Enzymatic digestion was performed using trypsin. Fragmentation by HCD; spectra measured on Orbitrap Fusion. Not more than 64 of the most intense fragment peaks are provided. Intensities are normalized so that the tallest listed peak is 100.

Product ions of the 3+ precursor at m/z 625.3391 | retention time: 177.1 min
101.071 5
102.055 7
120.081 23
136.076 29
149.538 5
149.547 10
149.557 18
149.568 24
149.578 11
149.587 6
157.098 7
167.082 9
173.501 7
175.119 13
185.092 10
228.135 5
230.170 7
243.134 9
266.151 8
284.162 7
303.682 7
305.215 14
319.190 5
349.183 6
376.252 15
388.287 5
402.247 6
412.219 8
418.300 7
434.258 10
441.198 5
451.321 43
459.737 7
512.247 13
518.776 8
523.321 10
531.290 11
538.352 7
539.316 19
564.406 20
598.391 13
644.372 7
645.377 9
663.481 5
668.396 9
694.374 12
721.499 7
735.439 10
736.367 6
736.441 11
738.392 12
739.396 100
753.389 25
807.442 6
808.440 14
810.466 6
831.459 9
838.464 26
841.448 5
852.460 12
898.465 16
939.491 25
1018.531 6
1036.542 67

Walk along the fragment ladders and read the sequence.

The precursor ion at m/z 625.3391 carries charge 3+, so its neutral mass is 1872.995 Da.

For the y series, read from the C-terminus and start from water plus a proton (19.018):
y1 175.119: +156.101 = R
y3 349.183: +174.064 = a gap consistent with S + S
y4 512.247: +163.064 = Y
y6 753.389: +241.142 = a gap (could be L/I + Q, in either order)
y7 852.460: +99.071 = V
y8 939.491: +87.031 = S
y9 1036.542: +97.051 = P
How far from the last y ion to MH+? 837.46 = a gap (residues unknown)

From the N-terminus, the b series, with one proton (1.007) as its origin:
b1 376.252: +375.245 = A with the terminal +304.21
b2 523.321: +147.069 = F
b4 739.396: +216.075 = a gap (could be D + T, or E + S, in either order)
b5 838.464: +99.068 = V

The steps fix (tmtpro)-AF[gap 216.075]VPSV[gap 241.142]Y[gap 174.064]R, where a mass stands for residues that they leave open.

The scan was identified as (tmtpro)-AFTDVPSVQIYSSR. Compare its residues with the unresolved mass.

- TD: calculated 216.075, observed 216.075
- QI: calculated 241.143, observed 241.142
- SS: calculated 174.064, observed 174.064
Whole peptide: calculated 1872.991 Da, measured 1872.995.

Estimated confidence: 99%
Fragment assignments: 175.119 is y1 | 349.183 is y3 | 512.247 is y4 | 753.389 is y6 | 852.460 is y7 | 939.491 is y8 | 1036.542 is y9 | 518.776 is y9 2+ | 376.252 is b1 | 523.321 is b2 | 739.396 is b4 | 838.464 is b5 | 736.367 is y6-NH3 | 1018.531 is y9-H2O | 810.466 is a5 | 157.098 is internal PS-CO | 167.082 is internal PS-H2O | 185.092 is internal PS | 228.135 is internal VQ | 266.151 is internal VPS-H2O | 284.162 is internal VPS | 412.219 is internal PSVQ | 101.071 is immonium Q | 120.081 is immonium F | 136.076 is immonium Y | 305.215 is tag ion